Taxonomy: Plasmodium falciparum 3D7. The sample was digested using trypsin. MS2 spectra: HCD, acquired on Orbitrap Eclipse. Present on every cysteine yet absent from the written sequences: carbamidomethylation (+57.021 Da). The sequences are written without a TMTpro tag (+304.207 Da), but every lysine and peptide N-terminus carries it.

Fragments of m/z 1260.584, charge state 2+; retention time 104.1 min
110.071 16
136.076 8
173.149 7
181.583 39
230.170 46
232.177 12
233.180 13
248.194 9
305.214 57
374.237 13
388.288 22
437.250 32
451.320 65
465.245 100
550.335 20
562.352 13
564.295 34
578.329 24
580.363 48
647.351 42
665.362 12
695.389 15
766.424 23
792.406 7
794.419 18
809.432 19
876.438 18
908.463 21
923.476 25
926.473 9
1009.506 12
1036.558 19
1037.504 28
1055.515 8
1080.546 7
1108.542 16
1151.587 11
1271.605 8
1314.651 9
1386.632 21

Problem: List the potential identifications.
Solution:
1) CIS[Phospho]FNEAYDLNNDEK	0.99

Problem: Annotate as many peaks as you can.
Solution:
- immonium Y, 136.076
- tag ion, 305.214
- a1+, 437.250
- y1+, 451.320
- b1+, 465.245
- a2+, 550.335
- y2-H2O+, 562.352
- b2+, 578.329
- y2+, 580.363
- b3-H3PO4+, 647.351
- y3+, 695.389
- y4-NH3+, 792.406
- b4-H3PO4+, 794.419
- y4+, 809.432
- b5-H3PO4+, 908.463
- y5+, 923.476
- y6+, 1036.558
- b6-H3PO4+, 1037.504
- b7-H3PO4+, 1108.542
- y7+, 1151.587
- b8-H3PO4+, 1271.605
- y8+, 1314.651
- b9-H3PO4+, 1386.632

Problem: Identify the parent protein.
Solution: Protein transport protein SEC7, putative (PF3D7_1442900, Q8IL42), residues 13 to 27.